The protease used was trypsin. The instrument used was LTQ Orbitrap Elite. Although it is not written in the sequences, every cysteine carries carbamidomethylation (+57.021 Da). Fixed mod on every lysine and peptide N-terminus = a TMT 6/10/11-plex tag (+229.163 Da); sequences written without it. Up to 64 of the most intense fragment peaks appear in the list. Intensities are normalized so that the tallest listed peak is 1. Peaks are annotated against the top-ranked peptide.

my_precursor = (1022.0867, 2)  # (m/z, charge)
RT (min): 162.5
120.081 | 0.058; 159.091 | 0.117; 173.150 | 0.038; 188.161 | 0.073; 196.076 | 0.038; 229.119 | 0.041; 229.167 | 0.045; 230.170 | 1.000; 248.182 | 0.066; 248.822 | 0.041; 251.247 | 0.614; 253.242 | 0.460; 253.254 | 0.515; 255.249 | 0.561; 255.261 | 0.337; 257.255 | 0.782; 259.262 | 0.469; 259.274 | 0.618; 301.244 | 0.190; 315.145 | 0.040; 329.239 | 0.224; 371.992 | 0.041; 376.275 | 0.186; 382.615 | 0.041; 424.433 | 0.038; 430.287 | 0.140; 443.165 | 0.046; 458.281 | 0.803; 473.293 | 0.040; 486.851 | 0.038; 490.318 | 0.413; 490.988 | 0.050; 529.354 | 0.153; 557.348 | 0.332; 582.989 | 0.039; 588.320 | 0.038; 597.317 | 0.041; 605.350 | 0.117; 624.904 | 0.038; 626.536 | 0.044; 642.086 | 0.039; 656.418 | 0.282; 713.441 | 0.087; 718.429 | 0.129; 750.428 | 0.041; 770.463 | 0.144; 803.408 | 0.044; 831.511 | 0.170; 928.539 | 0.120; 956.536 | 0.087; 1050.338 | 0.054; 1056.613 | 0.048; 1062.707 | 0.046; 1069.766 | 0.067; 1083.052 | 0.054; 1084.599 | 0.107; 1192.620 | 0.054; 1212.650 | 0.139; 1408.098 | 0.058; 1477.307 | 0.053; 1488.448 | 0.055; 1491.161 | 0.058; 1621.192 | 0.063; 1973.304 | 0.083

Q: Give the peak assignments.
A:
376.275 y1+
490.318 y2+
605.350 y3+
718.429 y4+
831.511 y5+
329.239 b1+
458.281 b2+
557.348 b3+
656.418 b4+
713.441 b5+
770.463 b6+
956.536 b7+
1084.599 b8+
1212.650 b9+
473.293 y2-NH3+
588.320 y3-NH3+
301.244 a1+
430.287 a2+
529.354 a3+
928.539 a7+
159.091 Imm-W
230.170 whole tag

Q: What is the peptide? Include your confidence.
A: VEVVGGWQQILDNK, 99%

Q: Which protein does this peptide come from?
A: Filamin (MGAL_10B000650, A0A8B6DL76), residues 1639 to 1652.